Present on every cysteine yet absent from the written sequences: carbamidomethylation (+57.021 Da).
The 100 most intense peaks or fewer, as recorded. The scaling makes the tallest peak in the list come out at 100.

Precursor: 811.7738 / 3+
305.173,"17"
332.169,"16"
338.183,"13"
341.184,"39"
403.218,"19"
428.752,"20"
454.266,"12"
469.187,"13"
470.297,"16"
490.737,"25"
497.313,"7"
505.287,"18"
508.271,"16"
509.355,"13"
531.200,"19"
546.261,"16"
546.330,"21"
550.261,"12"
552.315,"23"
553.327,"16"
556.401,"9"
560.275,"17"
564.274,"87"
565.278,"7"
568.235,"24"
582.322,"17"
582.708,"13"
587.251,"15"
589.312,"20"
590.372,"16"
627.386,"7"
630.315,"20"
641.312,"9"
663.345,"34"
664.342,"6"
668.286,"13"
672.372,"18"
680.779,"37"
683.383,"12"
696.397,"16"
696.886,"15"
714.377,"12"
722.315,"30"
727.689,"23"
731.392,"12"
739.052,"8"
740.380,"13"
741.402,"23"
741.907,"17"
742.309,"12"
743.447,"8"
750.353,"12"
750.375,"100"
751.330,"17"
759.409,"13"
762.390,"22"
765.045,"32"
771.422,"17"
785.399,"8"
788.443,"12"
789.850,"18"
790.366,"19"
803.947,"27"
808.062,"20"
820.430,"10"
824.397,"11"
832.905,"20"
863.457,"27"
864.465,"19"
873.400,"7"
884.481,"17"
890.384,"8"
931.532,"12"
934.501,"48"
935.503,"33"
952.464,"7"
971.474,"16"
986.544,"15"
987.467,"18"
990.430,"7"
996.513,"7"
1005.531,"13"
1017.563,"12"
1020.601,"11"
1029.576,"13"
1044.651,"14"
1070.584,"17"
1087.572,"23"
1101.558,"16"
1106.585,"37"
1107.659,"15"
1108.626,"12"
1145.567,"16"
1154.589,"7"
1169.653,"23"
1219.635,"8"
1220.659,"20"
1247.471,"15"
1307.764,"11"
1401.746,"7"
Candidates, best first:
1) LISVGFNGLQGQITAALSVPEYR [very strong]
Modified residues: none | Molecular formula: C110H177N29O33 | Error: -2.8 ppm | Cleavages seen: 11 of 22 | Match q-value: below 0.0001
Annotation: 338.183 y2, 564.274 y4, 663.345 y5, 750.375 y6, 863.457 y7, 934.501 y8, 1005.531 y9, 1106.585 y10, 470.297 b5, 788.443 b8, 1029.576 b10, 546.261 y4-H2O, 714.377 b7-NH3, 884.481 b9-NH3, 565.278 y4 isotope, 664.342 y5 isotope, 864.465 y7 isotope, 935.503 y8 isotope

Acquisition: Cleaved with trypsin. Analysis was carried out on timsTOF Pro.